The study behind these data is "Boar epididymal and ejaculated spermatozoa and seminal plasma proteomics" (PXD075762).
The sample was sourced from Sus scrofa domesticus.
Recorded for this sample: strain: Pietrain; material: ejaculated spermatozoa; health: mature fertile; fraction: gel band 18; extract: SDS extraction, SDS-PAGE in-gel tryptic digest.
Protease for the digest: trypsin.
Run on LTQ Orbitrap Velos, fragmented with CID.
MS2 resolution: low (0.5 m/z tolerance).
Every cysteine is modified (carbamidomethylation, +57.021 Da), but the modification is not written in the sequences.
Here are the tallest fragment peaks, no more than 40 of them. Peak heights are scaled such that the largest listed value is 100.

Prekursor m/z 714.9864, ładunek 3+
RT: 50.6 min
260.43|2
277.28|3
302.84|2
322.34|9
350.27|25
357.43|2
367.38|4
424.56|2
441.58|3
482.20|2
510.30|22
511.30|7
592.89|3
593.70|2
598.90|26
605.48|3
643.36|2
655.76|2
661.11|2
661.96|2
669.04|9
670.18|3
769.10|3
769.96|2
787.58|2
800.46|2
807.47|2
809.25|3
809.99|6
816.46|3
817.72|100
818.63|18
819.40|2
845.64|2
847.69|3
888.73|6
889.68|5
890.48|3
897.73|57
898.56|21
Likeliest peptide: YWCPVTPNYDQDRAW(ox)R, 0.35
Neutral mass: 2141.937 Da
Marked peaks: 302.84 (y4++); 847.69 (y6+); 669.04 (y10++); 769.10 (y12++); 817.72 (y13++); 897.73 (y14++); 598.90 (y14+++); 350.27 (b2+); 510.30 (b3+); 807.47 (b6+); 322.34 (a2+); 511.30 (b3+ iso1)